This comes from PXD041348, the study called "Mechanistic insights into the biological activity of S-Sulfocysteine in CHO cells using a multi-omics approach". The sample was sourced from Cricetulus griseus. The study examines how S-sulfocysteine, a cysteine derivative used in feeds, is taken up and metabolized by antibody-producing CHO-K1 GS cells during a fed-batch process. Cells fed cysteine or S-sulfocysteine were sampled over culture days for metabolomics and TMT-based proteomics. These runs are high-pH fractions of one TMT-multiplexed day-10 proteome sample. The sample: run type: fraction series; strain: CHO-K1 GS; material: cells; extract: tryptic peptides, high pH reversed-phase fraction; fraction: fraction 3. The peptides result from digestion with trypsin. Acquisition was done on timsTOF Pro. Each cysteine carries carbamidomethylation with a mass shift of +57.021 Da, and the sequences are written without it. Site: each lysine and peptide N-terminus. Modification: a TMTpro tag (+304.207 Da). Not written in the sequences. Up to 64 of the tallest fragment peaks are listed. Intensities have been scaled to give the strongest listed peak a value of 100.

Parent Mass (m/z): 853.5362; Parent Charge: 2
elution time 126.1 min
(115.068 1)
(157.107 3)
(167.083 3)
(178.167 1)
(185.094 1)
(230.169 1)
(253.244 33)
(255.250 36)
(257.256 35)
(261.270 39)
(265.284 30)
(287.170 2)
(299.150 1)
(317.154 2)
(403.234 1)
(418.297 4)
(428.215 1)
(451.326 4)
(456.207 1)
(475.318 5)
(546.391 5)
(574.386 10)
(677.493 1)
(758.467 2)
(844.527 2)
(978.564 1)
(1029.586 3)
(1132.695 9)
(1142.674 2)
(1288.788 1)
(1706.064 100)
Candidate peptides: {"IGVPSAAEIIK": "90%"}
Formula: C66[13C]14H138N14[15N]4O21; Error: -3.3 ppm; Explained intensity: 43%; Bonds covered: 7 of 10; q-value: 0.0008; Residues the ladder does not order: P4-S5, A6-E8
Annotation: 451.326 y1 | 677.493 y3 | 1132.695 y8 | 1288.788 y10 | 418.297 b1 | 475.318 b2 | 574.386 b3 | 758.467 b5 | 1029.586 b8 | 1142.674 b9 | 546.391 a3 | 844.527 p-H2O++ | 1706.064 p